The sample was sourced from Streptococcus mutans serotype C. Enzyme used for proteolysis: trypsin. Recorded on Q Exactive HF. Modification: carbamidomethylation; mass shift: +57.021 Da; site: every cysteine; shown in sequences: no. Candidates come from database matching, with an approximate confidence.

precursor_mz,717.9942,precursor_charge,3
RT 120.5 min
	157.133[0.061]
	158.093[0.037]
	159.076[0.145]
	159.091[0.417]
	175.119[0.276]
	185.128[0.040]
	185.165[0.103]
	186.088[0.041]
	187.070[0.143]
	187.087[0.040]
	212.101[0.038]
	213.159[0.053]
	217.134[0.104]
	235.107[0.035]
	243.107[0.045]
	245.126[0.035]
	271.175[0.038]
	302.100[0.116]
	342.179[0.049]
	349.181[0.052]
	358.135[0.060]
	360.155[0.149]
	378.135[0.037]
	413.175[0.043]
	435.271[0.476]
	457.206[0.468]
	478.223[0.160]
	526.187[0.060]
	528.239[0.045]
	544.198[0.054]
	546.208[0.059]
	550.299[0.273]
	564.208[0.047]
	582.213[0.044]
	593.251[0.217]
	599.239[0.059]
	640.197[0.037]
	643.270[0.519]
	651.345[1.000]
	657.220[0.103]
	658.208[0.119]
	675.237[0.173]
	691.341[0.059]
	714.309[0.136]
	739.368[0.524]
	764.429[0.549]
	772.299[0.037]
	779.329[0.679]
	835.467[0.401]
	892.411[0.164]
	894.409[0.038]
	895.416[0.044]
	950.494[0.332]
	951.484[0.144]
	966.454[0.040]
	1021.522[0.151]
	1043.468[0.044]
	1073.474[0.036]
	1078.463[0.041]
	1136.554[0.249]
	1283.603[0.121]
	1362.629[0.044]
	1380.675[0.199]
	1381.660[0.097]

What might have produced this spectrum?
GEDGGQMPPFDADALTDFIR (almost certain, 99%)

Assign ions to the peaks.
175.119 → y1
435.271 → y3
550.299 → y4
651.345 → y5
764.429 → y6
835.467 → y7
950.494 → y8
1021.522 → y9
1136.554 → y10
1380.675 → y12
739.368 → y13 2+
187.070 → b2
302.100 → b3
544.198 → b6
675.237 → b7
772.299 → b8
158.093 → y1-NH3
271.175 → y2-NH3
526.187 → b6-H2O
658.208 → b7-NH3
159.076 → a2
157.133 → internal AL-CO
185.128 → internal AL
186.088 → internal GQ
217.134 → internal PF-CO
243.107 → internal GGQ
245.126 → internal PF
342.179 → internal PPF
358.135 → internal DGGQ
360.155 → internal PFD
457.206 → internal PPFD
643.270 → internal PPFDAD

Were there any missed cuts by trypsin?
It has none.

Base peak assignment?
What appears at m/z 651.345 is y5, namely the last 5 residues (TDFIR), charge 1+.

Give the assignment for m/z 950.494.
m/z 950.494 is identified as y8, representing the last 8 residues (DALTDFIR), charge 1+.